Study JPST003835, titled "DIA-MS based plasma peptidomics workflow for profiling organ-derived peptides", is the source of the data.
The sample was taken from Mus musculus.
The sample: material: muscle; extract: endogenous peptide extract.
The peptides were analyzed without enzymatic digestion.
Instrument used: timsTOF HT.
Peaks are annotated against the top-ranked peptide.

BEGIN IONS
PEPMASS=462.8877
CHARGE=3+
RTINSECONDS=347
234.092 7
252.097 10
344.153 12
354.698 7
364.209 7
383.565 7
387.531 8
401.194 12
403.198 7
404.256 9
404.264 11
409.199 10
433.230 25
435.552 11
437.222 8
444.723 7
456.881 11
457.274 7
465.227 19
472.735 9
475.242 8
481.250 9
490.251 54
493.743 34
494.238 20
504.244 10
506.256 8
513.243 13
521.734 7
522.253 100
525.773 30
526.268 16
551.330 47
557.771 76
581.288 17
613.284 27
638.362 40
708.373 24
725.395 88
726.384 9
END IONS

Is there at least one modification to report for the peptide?
Reportable modification: yes; oxidation on M8.

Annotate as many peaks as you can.
522.25 y10^2 | 725.40 y6 | 557.77 y11^2 | 490.25 y10-64^2 | 551.33 y4 | 638.36 y5 | 493.74 y9^2 | 525.77 y11-64^2 | 613.28 y12-17^2 | 433.23 y8-64^2 | 708.37 y6-17 | 465.23 y8^2 | 513.24 y10-18^2 | 344.15 b4 | 456.88 precursor-18^3 | 404.26 y3

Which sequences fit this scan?
GSQAGGGM[Oxidation]SSFKTR
Match probability: 99%

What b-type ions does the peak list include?
b4.